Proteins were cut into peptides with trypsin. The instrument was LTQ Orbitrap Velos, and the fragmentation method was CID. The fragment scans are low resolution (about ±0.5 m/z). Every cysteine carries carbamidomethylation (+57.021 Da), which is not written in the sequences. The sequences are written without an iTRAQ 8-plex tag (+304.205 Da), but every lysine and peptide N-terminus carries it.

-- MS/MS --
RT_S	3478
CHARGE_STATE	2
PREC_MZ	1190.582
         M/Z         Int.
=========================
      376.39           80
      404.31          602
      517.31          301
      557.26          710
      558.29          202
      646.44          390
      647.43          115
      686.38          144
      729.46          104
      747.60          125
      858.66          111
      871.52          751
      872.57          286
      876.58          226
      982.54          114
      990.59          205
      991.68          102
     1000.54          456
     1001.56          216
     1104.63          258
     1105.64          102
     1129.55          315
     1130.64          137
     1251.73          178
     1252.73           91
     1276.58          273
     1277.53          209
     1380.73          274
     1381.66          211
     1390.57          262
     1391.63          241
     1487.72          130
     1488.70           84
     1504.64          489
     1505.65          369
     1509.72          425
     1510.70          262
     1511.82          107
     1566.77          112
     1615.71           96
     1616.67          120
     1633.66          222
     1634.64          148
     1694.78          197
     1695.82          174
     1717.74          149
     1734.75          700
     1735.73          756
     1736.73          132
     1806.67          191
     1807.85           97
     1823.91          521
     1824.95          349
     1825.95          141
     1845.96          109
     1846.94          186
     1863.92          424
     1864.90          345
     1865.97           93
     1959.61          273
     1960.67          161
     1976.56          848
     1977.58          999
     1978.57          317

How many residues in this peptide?
The peptide has 18 residues.

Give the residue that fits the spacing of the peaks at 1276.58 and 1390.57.
Observed difference: 113.99. Matching residue: asparagine (N). Residue mass: 114.04.

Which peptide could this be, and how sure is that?
VLETENNFEEGQEPSPTR
Match probability: 99%
Could also be: none

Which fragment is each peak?
557.26 -> y5 | 686.38 -> y6 +E | 871.52 -> y8 +GQ | 1000.54 -> y9 +E | 1129.55 -> y10 +E | 1276.58 -> y11 +F | 1390.57 -> y12 +N | 1504.64 -> y13 +N | 1633.66 -> y14 +E | 1734.75 -> y15 +T | 1863.92 -> y16 +E | 404.31 -> b1 +V | 517.31 -> b2 +L | 646.44 -> b3 +E | 747.60 -> b4 +T | 876.58 -> b5 +E | 990.59 -> b6 +N | 1104.63 -> b7 +N | 1251.73 -> b8 +F | 1380.73 -> b9 +E | 1509.72 -> b10 +E | 1566.77 -> b11 +G | 1694.78 -> b12 +Q | 1823.91 -> b13 +E | 982.54 -> y9-H2O | 1487.72 -> y13-NH3 | 1615.71 -> y14-H2O | 1616.67 -> y14-NH3 | 1717.74 -> y15-NH3 | 729.46 -> b4-H2O | 376.39 -> a1 | 558.29 -> y5 isotope | 647.43 -> b3 isotope | 872.57 -> y8 isotope | 991.68 -> b6 isotope | 1001.56 -> y9 isotope | 1105.64 -> b7 isotope | 1130.64 -> y10 isotope | 1252.73 -> b8 isotope | 1277.53 -> y11 isotope | 1381.66 -> b9 isotope | 1391.63 -> y12 isotope | 1488.70 -> y13-NH3 isotope | 1505.65 -> y13 isotope | 1510.70 -> b10 isotope | 1634.64 -> y14 isotope | 1695.82 -> b12 isotope | 1735.73 -> y15 isotope | 1824.95 -> b13 isotope | 1864.90 -> y16 isotope

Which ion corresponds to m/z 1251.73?
Ion: b8. m/z: 1251.73. Corresponds to the first 8 residues (VLETENNF), charge 1+.

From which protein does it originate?
Microtubule-actin cross-linking factor 1 (Macf1, D3ZHV2, Rattus norvegicus), residues 1882 to 1899.

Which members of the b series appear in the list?
b1, b2, b3, b4, b5, b6, b7, b8, b9, b10, b11, b12 and b13.

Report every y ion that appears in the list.
y5, y6, y8, y9, y10, y11, y12, y13, y14, y15 and y16.